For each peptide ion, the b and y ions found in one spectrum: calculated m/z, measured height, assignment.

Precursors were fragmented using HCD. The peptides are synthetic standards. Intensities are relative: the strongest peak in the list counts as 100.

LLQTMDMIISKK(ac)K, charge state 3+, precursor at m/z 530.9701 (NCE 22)
682.867 , 100 = y11++
618.838 , 28 = y10++
739.409 , 17 = y12++
227.175 , 15 = b2
568.314 , 5 = y9++
355.234 , 3 = b3
502.794 , 2 = y8++
532.345 , 2 = y4
645.429 , 2 = y5

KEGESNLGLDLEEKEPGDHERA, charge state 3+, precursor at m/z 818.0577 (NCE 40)
781.359 , 100 = y7
512.258 , 87 = y4
246.156 , 20 = y2
910.401 , 15 = y8
1043.500 , 15 = b10
684.306 , 14 = y6
258.145 , 11 = b2
391.183 , 11 = y7++
375.199 , 10 = y3
645.284 , 10 = b6
815.389 , 8 = b8
1038.496 , 8 = y9
315.166 , 7 = b3
627.284 , 6 = y5
1167.539 , 6 = y10
444.209 , 5 = b4
758.368 , 5 = b7
531.241 , 4 = b5
928.473 , 4 = b9
1039.487 , 4 = b19++
1296.582 , 4 = y11
342.657 , 2 = y6++
314.146 , 1 = y5++
522.254 , 1 = b10++
1285.627 , 1 = b12

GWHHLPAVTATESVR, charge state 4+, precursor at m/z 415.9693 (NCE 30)
361.219 , 100 = y3
490.262 , 73 = y4
175.119 , 55 = y1
400.204 , 45 = b7++
631.310 , 40 = b5
591.310 , 31 = y5
518.226 , 24 = b4
449.738 , 21 = b8++
500.262 , 20 = b9++
799.400 , 20 = b7
381.167 , 19 = b3
274.187 , 15 = y2
364.685 , 14 = b6++
316.159 , 10 = b5++
898.468 , 9 = b8
473.256 , 8 = y13+++
662.347 , 8 = y6
259.617 , 6 = b4++
296.158 , 6 = y5++
535.780 , 6 = b10++
244.108 , 2 = b2
586.304 , 2 = b11++
763.394 , 2 = y7